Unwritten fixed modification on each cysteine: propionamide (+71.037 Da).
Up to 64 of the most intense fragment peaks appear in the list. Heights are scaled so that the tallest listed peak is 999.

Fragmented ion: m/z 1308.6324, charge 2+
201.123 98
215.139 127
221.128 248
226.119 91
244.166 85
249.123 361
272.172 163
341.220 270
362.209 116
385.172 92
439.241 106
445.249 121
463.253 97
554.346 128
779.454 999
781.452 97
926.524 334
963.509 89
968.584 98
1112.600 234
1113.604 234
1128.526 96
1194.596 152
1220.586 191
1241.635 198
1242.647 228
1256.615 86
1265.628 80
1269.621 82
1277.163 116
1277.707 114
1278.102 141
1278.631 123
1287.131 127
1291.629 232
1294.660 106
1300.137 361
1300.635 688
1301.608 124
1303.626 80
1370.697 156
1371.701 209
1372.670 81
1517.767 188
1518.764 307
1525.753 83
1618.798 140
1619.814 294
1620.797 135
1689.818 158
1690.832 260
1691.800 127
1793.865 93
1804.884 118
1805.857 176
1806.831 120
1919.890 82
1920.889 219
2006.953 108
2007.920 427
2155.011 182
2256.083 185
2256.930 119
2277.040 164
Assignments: 244.166 y2, 341.220 y3, 554.346 y5, 779.454 y7, 926.524 y8, 1112.600 y9, 1241.635 y10, 1370.697 y11, 1517.767 y12, 1618.798 y13, 1689.818 y14, 1804.884 y15, 1919.890 y16, 2006.953 y17, 249.123 b2, 362.209 b3, 463.253 b4, 445.249 b4-H2O, 221.128 a2, 439.241 int PQGR, 1113.604 y9 iso1, 1242.647 y10 iso1, 1371.701 y11 iso1, 1518.764 y12 iso1, 1690.832 y14 iso1
Candidate peptides:
- TFITFSDDATFEEWFPQGRPPK (prob. 99%)
Modifications: none
Chemical formula: C123H170N28O36
Calculated monoisotopic mass: 2615.2333 Da
Precursor mass error: +6.5 ppm
Matched intensity: 47%
Backbone bonds with an ion: 17 of 21
Species: Homo sapiens
Measured neutral mass: 2615.250 Da
Residues whose order the peaks leave open: T1-F2, P16-Q17, G18-R19, P21-K22

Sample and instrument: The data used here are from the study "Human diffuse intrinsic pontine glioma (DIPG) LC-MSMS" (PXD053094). Species of origin: Homo sapiens. Sample details: material: anti-Flag immunoprecipitate from whole-cell lysate; extract: Flag affinity pull-down, SDS-PAGE gel bands. The proteins underwent trypsin digestion. Measured on Q Exactive HF (HCD).